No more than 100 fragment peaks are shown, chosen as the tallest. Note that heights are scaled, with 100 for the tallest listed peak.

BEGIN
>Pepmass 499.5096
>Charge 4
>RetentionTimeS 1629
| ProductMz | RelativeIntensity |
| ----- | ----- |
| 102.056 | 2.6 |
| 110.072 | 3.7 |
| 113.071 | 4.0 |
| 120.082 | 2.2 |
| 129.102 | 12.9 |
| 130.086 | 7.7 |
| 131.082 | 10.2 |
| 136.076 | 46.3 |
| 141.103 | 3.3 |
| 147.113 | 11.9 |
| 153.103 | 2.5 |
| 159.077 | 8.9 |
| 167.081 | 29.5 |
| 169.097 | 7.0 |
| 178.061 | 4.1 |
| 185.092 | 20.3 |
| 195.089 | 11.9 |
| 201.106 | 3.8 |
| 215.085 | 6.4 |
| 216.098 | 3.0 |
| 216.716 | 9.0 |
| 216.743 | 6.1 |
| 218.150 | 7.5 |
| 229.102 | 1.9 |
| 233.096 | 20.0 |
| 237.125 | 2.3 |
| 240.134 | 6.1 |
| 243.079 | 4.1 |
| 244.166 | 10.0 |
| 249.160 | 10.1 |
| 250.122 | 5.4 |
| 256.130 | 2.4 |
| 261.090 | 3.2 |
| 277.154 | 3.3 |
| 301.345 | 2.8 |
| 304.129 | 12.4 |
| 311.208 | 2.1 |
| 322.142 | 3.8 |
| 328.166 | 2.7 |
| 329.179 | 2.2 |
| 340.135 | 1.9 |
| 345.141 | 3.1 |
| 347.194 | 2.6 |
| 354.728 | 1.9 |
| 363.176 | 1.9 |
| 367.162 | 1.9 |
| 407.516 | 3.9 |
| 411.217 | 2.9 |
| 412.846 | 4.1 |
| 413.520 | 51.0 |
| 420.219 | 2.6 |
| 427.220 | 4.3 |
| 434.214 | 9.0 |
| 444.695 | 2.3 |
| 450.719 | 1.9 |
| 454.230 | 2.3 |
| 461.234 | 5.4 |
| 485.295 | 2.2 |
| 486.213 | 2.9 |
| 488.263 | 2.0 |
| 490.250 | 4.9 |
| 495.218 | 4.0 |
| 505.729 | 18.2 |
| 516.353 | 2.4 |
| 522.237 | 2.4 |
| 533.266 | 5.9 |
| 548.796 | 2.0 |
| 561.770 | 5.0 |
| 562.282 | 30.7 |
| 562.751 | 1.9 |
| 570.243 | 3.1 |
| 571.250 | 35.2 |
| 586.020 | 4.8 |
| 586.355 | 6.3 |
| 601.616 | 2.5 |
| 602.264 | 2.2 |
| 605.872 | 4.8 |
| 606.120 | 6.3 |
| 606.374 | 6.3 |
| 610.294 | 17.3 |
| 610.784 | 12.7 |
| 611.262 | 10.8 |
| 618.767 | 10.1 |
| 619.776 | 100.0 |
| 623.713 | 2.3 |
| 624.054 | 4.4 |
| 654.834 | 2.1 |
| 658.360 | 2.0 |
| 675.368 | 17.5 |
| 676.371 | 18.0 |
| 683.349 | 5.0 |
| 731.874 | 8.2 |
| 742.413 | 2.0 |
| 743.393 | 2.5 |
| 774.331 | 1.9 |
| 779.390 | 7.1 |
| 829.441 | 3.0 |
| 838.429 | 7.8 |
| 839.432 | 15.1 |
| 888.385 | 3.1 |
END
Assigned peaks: 147.113 = y1 +K; 244.166 = y2 +P; 237.125 = y4^2 +ND; 548.796 = y9^2; 654.834 = y11^2 +PD; 683.349 = y12^2 +G; 731.874 = y13^2 +P; 195.089 = b2 +GH; 363.176 = b4 +PA; 434.214 = b5 +A; 129.102 = y1-H2O; 130.086 = y1-NH3; 110.072 = imm H
Best hit: GHPAAVPGPDVPRDRNDPK, probability 90%
Modifications: none | Mass error: +0.5 ppm | Matched intensity: 11% | Cleavages seen: 10 of 18 | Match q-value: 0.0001 | Protein match: Melanoma-associated antigen E1 (Magee1, Q6PCZ4) | Species: Mus musculus | Order not shown by the fragments: G1-H2, P3-A4, P9-D10, V11-R15, N16-D17
Probable co-eluting peptide: GTYLTNEAK, charge 2, m/z 498.75; its peaks: 159.077 = b2; 218.150 = y2; 322.142 = b3; 347.194 = y3; 461.234 = y4; 562.282 = y5; 675.368 = y6; 838.429 = y7

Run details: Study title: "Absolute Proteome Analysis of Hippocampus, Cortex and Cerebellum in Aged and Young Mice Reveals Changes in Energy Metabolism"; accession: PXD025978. Sampled organism(s): Mus musculus. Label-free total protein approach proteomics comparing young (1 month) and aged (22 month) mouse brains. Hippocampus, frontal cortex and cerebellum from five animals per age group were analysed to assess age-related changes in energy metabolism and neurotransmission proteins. Sample conditions: strain: C57BL/10J; extract: SDS lysate, MED FASP LysC and trypsin digest. Cleavage enzyme: trypsin. Data were collected with HCD fragmentation on Q Exactive HF.